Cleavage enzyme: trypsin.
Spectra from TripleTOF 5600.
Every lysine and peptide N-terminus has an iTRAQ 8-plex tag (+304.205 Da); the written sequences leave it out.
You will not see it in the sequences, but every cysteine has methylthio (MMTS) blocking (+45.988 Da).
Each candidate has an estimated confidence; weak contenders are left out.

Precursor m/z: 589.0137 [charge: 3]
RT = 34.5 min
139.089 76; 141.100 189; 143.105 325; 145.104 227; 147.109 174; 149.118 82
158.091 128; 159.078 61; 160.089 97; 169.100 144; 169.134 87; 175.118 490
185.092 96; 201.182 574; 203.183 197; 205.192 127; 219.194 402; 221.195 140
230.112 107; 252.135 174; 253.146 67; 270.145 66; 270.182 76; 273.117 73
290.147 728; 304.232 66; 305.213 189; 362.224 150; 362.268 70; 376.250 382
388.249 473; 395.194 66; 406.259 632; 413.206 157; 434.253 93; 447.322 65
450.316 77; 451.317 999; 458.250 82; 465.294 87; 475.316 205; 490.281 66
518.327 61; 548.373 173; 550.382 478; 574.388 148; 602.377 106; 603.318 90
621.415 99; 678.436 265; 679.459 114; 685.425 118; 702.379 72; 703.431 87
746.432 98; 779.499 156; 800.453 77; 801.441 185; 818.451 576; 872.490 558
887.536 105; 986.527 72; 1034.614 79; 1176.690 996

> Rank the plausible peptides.
TPVTDPATGAVK
Match confidence: near certain

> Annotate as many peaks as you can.
451.317 y1 +K | 550.382 y2 +V | 621.415 y3 +A | 678.436 y4 +G | 779.499 y5 +T | 406.259 b1 +T | 602.377 b3 +PV | 703.431 b4 +T | 818.451 b5 +D | 986.527 b7 +PA | 465.294 y7-18(2+) | 685.425 b4-18 | 800.453 b5-18 | 475.316 a2 | 574.388 a3 | 230.112 int ATG | 270.145 int PAT | 305.213 cleaved tag

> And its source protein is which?
Very long-chain specific acyl-CoA dehydrogenase, mitochondrial (ACADVL, P49748), residues 265 to 276.

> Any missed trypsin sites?
No site was missed.

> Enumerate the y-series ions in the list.
y1, y2, y3, y4 and y5.

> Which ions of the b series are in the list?
b1, b3, b4, b5 and b7.